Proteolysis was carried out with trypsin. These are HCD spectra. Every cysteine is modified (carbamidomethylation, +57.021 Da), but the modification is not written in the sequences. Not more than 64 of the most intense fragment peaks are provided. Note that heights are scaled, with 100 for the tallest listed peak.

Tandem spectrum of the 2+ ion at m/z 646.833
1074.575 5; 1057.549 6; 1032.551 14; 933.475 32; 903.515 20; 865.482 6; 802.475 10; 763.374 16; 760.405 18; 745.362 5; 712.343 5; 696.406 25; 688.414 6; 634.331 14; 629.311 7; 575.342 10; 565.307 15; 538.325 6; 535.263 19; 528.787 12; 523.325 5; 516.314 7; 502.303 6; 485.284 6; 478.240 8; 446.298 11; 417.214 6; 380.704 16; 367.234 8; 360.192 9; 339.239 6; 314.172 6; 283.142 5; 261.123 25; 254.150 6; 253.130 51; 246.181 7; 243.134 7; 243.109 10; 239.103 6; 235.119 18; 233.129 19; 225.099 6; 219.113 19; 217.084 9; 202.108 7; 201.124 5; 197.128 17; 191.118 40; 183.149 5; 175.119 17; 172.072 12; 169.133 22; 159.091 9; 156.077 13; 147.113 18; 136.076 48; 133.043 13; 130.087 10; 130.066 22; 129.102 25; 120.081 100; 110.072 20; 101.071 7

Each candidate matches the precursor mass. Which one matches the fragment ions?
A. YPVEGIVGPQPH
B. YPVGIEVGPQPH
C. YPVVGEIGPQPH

Pick B, YPVGIEVGPQPH.

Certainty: high
Interpreted peaks: 253.13 -> y2, 136.08 -> imm(Y), 933.48 -> y9, 261.12 -> b2, 110.07 -> imm(H), 233.13 -> a2, 535.26 -> y5, 235.12 -> y2-H2O, 763.37 -> y7, 565.31 -> y11^2, 1032.55 -> y10, 634.33 -> y6, 156.08 -> y1, 360.19 -> b3, 478.24 -> y4, 367.23 -> internal PVGI, 101.07 -> imm(Q), 417.21 -> b4, 254.15 -> internal PVG, 283.14 -> internal GPQ, 745.36 -> y7-H2O